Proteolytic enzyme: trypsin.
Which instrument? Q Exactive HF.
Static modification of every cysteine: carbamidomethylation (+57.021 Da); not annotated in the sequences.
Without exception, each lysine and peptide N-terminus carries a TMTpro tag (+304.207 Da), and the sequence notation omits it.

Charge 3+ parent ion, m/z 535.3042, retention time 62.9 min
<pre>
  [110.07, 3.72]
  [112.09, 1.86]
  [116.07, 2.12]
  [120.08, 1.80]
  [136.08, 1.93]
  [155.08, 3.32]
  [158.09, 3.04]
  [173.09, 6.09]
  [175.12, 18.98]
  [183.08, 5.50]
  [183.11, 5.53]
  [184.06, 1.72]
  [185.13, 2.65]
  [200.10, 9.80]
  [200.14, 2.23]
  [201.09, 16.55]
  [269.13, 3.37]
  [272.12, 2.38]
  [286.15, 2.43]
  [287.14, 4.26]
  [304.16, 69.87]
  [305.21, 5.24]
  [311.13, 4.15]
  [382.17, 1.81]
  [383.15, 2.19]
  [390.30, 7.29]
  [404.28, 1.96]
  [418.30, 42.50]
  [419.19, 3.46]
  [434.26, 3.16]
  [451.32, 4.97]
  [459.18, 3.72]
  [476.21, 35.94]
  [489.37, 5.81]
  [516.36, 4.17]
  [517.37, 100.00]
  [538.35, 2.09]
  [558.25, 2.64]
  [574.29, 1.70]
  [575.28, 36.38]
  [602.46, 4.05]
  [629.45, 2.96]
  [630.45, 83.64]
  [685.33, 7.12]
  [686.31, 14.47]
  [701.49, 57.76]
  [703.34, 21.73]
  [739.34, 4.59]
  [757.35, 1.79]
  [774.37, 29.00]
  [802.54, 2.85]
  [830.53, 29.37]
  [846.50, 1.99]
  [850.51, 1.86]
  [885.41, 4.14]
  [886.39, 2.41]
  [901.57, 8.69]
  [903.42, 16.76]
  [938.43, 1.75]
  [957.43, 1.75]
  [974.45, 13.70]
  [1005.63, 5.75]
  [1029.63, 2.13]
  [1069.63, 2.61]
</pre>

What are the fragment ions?
Imm-R-NH3 112.09 | y1-NH3+ 158.09 | AE-CO internal 173.09 | y1+ 175.12 | AE-H2O internal 183.08 | IA internal 185.13 | AQ internal 200.10 | AE internal 201.09 | AEA internal 272.12 | y2-H2O+ 286.15 | y2-NH3+ 287.14 | y2+ 304.16 | cleaved tag 305.21 | a1+ 390.30 | b1+ 418.30 | y3+ 419.19 | y4-NH3+ 459.18 | y4+ 476.21 | a2+ 489.37 | b2+ 517.37 | y5-NH3+ 558.25 | y5+ 575.28 | a3+ 602.46 | b3+ 630.45 | y6-H2O+ 685.33 | y6-NH3+ 686.31 | b4+ 701.49 | y6+ 703.34 | y7-NH3+ 757.35 | y7+ 774.37 | a5+ 802.54 | b5+ 830.53 | y8-H2O+ 885.41 | y8-NH3+ 886.39 | b6+ 901.57 | y8+ 903.42 | y9-NH3+ 957.43 | y9+ 974.45 | b7+ 1029.63

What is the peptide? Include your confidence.
LVIAEAQVGDER (99%)